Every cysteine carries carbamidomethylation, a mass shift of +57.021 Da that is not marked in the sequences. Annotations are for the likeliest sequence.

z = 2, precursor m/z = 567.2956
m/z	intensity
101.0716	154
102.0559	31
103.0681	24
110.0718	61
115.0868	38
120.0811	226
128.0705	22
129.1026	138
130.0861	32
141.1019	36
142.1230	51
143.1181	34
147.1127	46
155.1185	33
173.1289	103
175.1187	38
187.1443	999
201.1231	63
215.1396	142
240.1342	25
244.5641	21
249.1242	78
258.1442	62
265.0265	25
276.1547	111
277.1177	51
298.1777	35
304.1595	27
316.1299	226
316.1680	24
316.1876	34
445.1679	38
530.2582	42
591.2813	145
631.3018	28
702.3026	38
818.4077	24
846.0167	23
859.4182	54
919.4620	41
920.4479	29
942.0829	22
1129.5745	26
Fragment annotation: 147.1127 -> y1+ | 276.1547 -> y2+ | 591.2813 -> y4+ | 818.4077 -> y6+ | 919.4620 -> y7+ | 215.1396 -> b2+ | 316.1876 -> b3+ | 129.1026 -> y1-H2O+ | 130.0861 -> y1-NH3+ | 258.1442 -> y2-H2O+ | 702.3026 -> y5-NH3+ | 298.1777 -> b3-H2O+ | 187.1443 -> a2+ | 173.1289 -> TV-CO internal | 201.1231 -> TV internal | 316.1299 -> PW[+31.9898] internal | 101.0716 -> Q immonium | 102.0559 -> E immonium
Leading candidate: TITVQPW[+31.9898]EK 0.90
Formula: C51H80N12O17
Precursor error: +0.2 ppm
Bond coverage: 5 of 8
Organism: Cupriavidus necator
Measured neutral mass: 1132.577 Da
Order not shown by the fragments: T1-I2, V4-Q5, P6-W7

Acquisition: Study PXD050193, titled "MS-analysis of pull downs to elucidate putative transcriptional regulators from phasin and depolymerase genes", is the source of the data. Organism of origin: Cupriavidus necator H16. Conditions of this sample: strain: Re2058/pCB113 (derived from H16); material: promoter pull-down eluate from crude protein extract; medium: mineral salts medium with canola oil and urea; treatment: promoter DNA pull-down. The protease used was trypsin. For these measurements the instrument was Q Exactive HF. Fragments with a clear isotope pattern were recalculated as singly charged ions.